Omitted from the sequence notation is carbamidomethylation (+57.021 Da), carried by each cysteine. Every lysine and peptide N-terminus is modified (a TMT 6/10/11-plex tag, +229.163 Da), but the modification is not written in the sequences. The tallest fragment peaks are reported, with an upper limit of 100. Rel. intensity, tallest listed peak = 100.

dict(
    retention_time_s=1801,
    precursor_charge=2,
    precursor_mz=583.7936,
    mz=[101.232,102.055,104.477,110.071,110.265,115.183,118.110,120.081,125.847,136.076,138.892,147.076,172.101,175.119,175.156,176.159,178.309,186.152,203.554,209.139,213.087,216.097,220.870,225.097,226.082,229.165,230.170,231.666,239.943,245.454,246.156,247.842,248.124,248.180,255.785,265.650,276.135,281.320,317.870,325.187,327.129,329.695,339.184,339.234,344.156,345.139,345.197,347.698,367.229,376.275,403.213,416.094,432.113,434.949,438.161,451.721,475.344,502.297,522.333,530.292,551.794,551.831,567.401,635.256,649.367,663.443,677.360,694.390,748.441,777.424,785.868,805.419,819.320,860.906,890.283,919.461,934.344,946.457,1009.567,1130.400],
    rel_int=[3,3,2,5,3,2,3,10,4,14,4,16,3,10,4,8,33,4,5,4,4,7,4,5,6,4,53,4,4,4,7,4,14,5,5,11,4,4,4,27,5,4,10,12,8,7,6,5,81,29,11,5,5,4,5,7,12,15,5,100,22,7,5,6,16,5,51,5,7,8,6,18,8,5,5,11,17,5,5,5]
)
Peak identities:
ion	m/z
y1	147.076
y2	248.124
b1	367.229
b2	530.292
b3	677.360
b4	805.419
b4^2+	403.213
b5	919.461
y3-H2O	344.156
y3-NH3	345.139
b5-NH3^2+	451.721
a1	339.234
a2	502.297
a3	649.367
a4	777.424
int NT	216.097
int FQ	276.135
immonium H	110.071
immonium F	120.081
immonium Y	136.076
tag ion	230.170
Candidates, best first:
1. HYFQNTQ - very high
PTMs: only the fixed ones
Precursor mass error: +0.6 ppm
Explained intensity: 53%
Backbone bonds with an ion: 6 of 6
Precursor neutral mass: 1165.573 Da

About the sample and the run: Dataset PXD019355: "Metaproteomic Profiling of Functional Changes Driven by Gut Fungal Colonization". The sample material stems from Mus musculus. Recorded for this sample: material: jejunal tissue. Proteolytic enzyme: trypsin. Acquired on Orbitrap Fusion Lumos with HCD.